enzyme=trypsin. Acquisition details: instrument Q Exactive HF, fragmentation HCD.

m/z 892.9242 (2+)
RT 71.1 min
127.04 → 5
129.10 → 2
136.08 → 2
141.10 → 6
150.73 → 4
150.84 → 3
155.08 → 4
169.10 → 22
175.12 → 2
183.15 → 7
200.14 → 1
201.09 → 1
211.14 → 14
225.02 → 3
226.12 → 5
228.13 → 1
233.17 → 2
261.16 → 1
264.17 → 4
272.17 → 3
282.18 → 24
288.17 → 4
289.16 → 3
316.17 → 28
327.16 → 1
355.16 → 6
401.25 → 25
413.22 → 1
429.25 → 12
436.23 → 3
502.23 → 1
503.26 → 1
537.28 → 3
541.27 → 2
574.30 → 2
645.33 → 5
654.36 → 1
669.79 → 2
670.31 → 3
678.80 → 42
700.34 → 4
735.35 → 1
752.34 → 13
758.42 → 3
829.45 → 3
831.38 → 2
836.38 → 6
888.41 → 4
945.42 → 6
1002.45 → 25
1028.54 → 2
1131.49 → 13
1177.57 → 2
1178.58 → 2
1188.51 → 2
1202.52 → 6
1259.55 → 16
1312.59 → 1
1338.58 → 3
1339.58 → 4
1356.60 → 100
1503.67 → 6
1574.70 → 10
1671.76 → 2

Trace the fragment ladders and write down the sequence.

The precursor has m/z 892.9242 and charge 2+, which gives a neutral mass of 1783.834 Da.

The y-ion series, read from the C-terminus, with a start of 19.018 (water plus a proton):
y1 175.12: +156.10 = R
y(n) 289.16: +114.04 = a gap consistent with N, or G + G
y(n) 436.23: +147.07 = F
y(n) 537.28: +101.05 = T
y(n) 700.34: +163.06 = Y
y(n) 831.38: +131.04 = M
y(n) 888.41: +57.03 = G
y(n) 945.42: +57.01 = G
y(n) 1002.45: +57.03 = G
y(n) 1131.49: +129.04 = E
y(n) 1202.52: +71.03 = A
y(n) 1259.55: +57.03 = G
y(n) 1356.60: +97.05 = P
y(n) 1503.67: +147.07 = F
y(n) 1574.70: +71.03 = A
y(n) 1671.76: +97.06 = P
How far from the last y ion to MH+? 113.08 = L/I

Reading from the N-terminal end, the b series starts at a proton (1.007):
b2 211.14: +210.13 = possibly L/I + P
b3 282.18: +71.04 = A
b4 429.25: +147.07 = F
b(n) 654.36: +225.11 = possibly P + Q

Partial sequence: LPAFPGAEGGGMYTF(114.04 Da)R. Each L may be isoleucine.

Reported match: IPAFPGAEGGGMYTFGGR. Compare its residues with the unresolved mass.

Gap 114.04 -> GG (114.043)
The peptide's calculated mass is 1783.835 Da.

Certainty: very strong
Fragment ions:
175.12,y1
289.16,y3
436.23,y4
537.28,y5
700.34,y6
831.38,y7
888.41,y8
945.42,y9
1002.45,y10
1131.49,y11
1202.52,y12
1259.55,y13
1356.60,y14
678.80,y14²⁺
1503.67,y15
752.34,y15²⁺
1574.70,y16
1671.76,y17
836.38,y17²⁺
211.14,b2
282.18,b3
429.25,b4
654.36,b7
1338.58,y14-H2O
1339.58,y14-NH3
669.79,y14-H2O²⁺
264.17,b3-H2O
183.15,a2
401.25,a4
141.10,int. PA-CO
155.08,int. PG
169.10,int. PA
201.09,int. AE
226.12,int. PGA
316.17,int. PAF
355.16,int. PGAE
413.22,int. PAFP
541.27,int. PAFPGA
136.08,Imm-Y